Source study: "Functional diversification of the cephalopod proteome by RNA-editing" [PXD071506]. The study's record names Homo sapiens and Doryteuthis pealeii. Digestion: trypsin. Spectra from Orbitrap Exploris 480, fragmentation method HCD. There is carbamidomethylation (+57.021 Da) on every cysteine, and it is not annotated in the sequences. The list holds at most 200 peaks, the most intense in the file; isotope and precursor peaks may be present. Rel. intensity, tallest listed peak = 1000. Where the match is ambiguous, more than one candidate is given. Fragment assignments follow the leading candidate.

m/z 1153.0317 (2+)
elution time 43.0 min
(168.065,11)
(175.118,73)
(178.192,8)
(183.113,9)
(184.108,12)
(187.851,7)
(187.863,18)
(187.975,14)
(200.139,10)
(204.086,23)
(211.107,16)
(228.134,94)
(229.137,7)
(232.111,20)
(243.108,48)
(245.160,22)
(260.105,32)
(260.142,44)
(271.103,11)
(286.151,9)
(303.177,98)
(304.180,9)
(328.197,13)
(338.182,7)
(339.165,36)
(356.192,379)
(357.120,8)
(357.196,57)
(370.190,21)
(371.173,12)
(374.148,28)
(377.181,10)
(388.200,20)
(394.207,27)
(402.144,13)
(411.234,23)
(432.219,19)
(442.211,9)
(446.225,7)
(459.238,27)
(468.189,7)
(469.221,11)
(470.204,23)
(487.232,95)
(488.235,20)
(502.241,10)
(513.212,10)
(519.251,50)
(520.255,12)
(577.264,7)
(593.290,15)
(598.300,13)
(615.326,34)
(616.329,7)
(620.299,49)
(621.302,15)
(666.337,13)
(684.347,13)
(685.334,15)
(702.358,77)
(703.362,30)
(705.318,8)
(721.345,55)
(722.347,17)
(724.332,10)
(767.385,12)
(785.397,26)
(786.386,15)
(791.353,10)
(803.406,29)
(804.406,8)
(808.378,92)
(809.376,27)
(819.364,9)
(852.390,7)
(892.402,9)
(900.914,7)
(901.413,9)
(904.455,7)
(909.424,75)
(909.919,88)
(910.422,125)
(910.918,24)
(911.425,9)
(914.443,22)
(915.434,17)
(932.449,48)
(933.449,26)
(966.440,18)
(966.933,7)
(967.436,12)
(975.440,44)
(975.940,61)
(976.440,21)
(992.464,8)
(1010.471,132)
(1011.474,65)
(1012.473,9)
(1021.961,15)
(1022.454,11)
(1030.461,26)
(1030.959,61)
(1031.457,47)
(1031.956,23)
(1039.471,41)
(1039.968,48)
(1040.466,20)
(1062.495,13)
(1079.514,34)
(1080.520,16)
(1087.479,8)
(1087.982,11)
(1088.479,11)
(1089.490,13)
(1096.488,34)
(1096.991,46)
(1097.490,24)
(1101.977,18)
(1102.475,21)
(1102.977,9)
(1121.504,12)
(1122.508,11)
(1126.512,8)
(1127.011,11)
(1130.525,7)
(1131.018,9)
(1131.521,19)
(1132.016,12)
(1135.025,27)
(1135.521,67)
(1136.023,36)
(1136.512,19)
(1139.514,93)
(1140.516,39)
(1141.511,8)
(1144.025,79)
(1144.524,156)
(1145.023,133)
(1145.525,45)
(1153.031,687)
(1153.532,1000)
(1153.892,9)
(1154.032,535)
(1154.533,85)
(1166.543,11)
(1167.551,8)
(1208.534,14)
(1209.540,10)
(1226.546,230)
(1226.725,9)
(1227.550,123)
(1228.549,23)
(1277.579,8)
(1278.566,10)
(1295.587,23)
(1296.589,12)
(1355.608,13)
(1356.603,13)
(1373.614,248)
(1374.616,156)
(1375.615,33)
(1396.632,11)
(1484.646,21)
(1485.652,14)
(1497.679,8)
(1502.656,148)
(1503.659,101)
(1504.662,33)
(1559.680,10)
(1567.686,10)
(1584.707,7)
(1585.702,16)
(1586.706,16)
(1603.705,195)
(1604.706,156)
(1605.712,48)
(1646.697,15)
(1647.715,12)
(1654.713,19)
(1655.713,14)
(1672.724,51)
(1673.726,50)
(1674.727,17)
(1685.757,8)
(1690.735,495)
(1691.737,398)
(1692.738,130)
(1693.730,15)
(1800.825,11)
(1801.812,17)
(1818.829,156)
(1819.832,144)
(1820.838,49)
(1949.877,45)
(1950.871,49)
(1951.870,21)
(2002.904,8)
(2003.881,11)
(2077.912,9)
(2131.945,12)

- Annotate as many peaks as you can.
  y(1) +R: 175.118
y(2) +Q: 303.177
y(3) +E: 432.219
y(4) +S: 519.251
y(5) +T: 620.299
y(6) +T: 721.345
y(7) +S: 808.378
y(8) +T: 909.424
y(9) +T: 1010.471
y(10) +E: 1139.514
y(11) +S: 1226.546
y(12) +F: 1373.614
y(13) +E: 1502.656
y(14) +T: 1603.705
y(15) +S: 1690.735
y(16) +K: 1818.829
y(17) +M: 1949.877
y(17)(2+): 975.440
y(18) +Q: 2077.912
y(18)(2+): 1039.471
y(19)(2+) +N: 1096.488
b(2) +LN: 228.134
b(3) +Q: 356.192
b(4) +M: 487.232
b(5) +K: 615.326
b(6) +S: 702.358
b(7) +T: 803.406
b(8) +E: 932.449
b(9) +F: 1079.514
b(10) +S: 1166.543
b(11) +E: 1295.587
b(12) +T: 1396.632
b(13) +T: 1497.679
b(14) +S: 1584.707
b(15) +T: 1685.757
y(2)-17: 286.151
y(7)-17: 791.353
y(8)-17: 892.402
y(9)-18: 992.464
y(10)-18: 1121.504
y(11)-18: 1208.534
y(12)-18: 1355.608
y(13)-18: 1484.646
y(14)-18: 1585.702
y(15)-18: 1672.724
y(16)-18: 1800.825
y(16)-17: 1801.812
y(16)-18(2+): 900.914
y(17)-18(2+): 966.440
y(18)-18(2+): 1030.461
y(18)-17(2+): 1030.959
y(19)-18(2+): 1087.479
b(2)-17: 211.107
b(3)-18: 338.182
b(3)-17: 339.165
b(4)-18: 469.221
b(4)-17: 470.204
b(5)-17: 598.300
b(6)-18: 684.347
b(6)-17: 685.334
b(7)-18: 785.397
b(7)-17: 786.386
b(8)-18: 914.443
b(9)-17: 1062.495
b(11)-18: 1277.579
b(11)-17: 1278.566
b(14)-17: 1567.686
a(2): 200.139
a(3): 328.197
a(4): 459.238
a(8): 904.455
parent-18(2+): 1144.025
parent-17(2+): 1144.524
parent(2+): 1153.031
internal QM-28: 232.111
internal NQ: 243.108
internal QM: 260.105
internal MK: 260.142
internal NQM: 374.148
internal QMK: 388.200
internal KSTE: 446.225
internal NQMK: 502.241
b(2) iso1: 229.137
y(2) iso1: 304.180
b(3) iso1: 357.196
b(4) iso1: 488.235
y(4) iso1: 520.255
b(5) iso1: 616.329
y(5) iso1: 621.302
b(6) iso1: 703.362
y(6) iso1: 722.347
b(7) iso1: 804.406
y(7) iso1: 809.376
y(16)-18(2+) iso1: 901.413
b(8) iso1: 933.449
y(17)(2+) iso1: 975.940
y(17)(2+) iso2: 976.440
y(9) iso1: 1011.474
y(9) iso2: 1012.473
y(18)-17(2+) iso1: 1031.457
y(18)-17(2+) iso2: 1031.956
y(18)(2+) iso1: 1039.968
y(18)(2+) iso2: 1040.466
b(9) iso1: 1080.520
y(19)-18(2+) iso1: 1087.982
y(19)-18(2+) iso2: 1088.479
y(19)(2+) iso1: 1096.991
y(19)(2+) iso2: 1097.490
y(10)-18 iso1: 1122.508
y(10) iso1: 1140.516
y(10) iso2: 1141.511
parent-17(2+) iso1: 1145.023
parent-17(2+) iso2: 1145.525
parent(2+) iso1: 1153.532
parent(2+) iso2: 1154.032
parent(2+) iso3: 1154.533
b(10) iso1: 1167.551
y(11)-18 iso1: 1209.540
y(11) iso1: 1227.550
y(11) iso2: 1228.549
b(11) iso1: 1296.589
y(12)-18 iso1: 1356.603
y(12) iso1: 1374.616
y(12) iso2: 1375.615
y(13)-18 iso1: 1485.652
y(13) iso1: 1503.659
y(13) iso2: 1504.662
y(14)-18 iso1: 1586.706
y(14) iso1: 1604.706
y(14) iso2: 1605.712
y(15)-18 iso1: 1673.726
y(15)-18 iso2: 1674.727
y(15) iso1: 1691.737
y(15) iso2: 1692.738
y(15) iso3: 1693.730
y(16) iso1: 1819.832
y(16) iso2: 1820.838
y(17) iso1: 1950.871
y(17) iso2: 1951.870

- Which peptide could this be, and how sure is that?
  LNQMKSTEFSETTSTTSEQR, probability 99%

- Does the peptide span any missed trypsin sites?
  1, located after K5.